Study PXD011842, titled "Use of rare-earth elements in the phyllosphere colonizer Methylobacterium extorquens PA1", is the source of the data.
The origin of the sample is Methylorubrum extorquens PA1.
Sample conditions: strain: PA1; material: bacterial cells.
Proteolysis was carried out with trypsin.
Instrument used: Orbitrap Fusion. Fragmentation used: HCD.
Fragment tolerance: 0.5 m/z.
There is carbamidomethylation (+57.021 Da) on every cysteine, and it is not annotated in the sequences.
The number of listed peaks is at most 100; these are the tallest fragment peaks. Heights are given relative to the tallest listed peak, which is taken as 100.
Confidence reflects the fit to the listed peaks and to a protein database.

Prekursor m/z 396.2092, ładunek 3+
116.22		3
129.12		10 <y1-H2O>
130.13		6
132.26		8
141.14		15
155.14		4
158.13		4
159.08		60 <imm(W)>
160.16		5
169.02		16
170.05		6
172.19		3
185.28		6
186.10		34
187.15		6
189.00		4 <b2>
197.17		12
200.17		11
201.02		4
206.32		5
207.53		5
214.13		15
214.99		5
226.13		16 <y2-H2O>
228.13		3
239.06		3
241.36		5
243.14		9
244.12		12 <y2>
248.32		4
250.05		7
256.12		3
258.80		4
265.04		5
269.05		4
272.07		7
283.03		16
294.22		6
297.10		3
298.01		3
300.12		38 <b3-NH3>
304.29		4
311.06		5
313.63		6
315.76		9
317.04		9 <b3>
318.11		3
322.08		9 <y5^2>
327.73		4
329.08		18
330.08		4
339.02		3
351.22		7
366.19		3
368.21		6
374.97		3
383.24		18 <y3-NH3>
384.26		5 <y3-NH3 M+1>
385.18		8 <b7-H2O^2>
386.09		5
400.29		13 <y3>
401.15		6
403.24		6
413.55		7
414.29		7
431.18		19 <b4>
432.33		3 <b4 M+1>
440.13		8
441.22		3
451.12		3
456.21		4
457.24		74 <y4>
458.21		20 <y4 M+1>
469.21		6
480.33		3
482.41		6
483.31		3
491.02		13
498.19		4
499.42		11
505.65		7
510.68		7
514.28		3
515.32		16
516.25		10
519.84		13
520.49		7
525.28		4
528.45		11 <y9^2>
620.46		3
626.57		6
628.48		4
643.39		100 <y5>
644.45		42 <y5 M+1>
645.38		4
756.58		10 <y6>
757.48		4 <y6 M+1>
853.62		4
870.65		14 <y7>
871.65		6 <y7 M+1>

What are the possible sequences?
MGQNIWGRPK
Confidence in the match: 99%

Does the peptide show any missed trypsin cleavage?
The peptide contains none.

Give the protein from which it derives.
Small ribosomal subunit protein uS4 (rpsD, A9W966), residues 15 to 24.